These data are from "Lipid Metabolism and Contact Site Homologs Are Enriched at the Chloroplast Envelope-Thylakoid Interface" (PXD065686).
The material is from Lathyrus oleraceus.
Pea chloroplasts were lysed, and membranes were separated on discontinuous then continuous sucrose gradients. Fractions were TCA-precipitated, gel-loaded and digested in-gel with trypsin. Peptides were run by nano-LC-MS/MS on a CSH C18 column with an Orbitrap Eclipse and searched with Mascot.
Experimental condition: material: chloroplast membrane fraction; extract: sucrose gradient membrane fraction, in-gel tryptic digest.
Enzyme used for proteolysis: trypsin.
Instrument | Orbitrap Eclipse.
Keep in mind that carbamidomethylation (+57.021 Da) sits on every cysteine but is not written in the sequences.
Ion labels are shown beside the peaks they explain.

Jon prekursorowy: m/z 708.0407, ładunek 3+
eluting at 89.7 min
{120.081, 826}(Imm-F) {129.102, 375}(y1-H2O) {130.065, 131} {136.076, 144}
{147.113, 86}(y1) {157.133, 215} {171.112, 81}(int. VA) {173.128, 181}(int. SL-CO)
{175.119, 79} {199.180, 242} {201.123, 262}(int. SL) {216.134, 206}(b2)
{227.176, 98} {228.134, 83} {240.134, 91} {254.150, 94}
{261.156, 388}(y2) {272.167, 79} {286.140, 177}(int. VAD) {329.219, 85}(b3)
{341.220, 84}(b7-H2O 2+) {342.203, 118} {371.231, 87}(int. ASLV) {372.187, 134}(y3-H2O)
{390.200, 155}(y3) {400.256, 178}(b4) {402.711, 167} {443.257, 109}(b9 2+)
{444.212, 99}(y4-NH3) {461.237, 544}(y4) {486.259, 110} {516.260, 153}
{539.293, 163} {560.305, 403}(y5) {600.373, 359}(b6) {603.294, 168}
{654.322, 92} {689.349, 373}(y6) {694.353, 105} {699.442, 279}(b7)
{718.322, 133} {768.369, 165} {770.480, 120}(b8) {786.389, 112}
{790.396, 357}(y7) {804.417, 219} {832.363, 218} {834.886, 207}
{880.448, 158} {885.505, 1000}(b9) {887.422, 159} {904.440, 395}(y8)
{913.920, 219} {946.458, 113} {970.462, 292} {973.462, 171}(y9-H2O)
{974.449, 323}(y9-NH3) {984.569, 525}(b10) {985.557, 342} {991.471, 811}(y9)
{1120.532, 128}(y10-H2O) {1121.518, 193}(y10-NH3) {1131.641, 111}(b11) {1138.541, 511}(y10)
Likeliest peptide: SKIASLVADVFSNTEVAENK
Posterior probability: 0.99
Modifications: none
Error: +2.3 ppm
Matched intensity: 68%
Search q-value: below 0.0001
Species: Pisum sativum
Observed mass: 2121.100 Da